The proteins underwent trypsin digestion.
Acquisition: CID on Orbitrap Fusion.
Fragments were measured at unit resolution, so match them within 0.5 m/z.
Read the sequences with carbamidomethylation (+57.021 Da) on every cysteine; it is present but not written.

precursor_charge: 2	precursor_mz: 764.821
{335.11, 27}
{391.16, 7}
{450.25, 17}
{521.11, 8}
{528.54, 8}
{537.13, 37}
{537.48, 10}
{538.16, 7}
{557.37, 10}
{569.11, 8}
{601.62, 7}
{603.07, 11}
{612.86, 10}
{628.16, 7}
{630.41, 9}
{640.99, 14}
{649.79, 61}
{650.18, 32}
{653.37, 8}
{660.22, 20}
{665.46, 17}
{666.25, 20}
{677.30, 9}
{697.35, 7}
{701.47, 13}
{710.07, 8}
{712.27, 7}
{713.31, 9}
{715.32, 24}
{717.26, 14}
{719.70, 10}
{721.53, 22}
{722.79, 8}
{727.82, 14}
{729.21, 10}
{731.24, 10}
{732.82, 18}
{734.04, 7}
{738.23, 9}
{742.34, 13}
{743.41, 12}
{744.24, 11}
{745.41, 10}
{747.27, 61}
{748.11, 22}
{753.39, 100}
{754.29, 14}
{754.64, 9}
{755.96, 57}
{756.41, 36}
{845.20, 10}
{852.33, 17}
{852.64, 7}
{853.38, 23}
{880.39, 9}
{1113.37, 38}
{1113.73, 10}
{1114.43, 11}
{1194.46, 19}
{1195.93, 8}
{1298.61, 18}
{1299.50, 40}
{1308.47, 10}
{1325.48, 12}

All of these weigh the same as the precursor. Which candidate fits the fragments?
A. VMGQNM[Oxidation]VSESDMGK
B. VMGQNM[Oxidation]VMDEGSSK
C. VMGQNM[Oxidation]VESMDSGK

The answer is A.

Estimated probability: 0.99
Assigned peaks:
335.11	y3+
450.25	y4+
537.13	y5+
557.37	y10++
649.79	y12++
660.22	b6-NH3+
666.25	y6+
677.30	b6+
715.32	y13++
753.39	y7+
754.29	y7+ isotope
755.96	p-H2O++
845.20	b8-H2O+
852.33	y8+
1113.37	y10+
1194.46	b11+
1298.61	y12+
1308.47	b12-NH3+
1325.48	b12+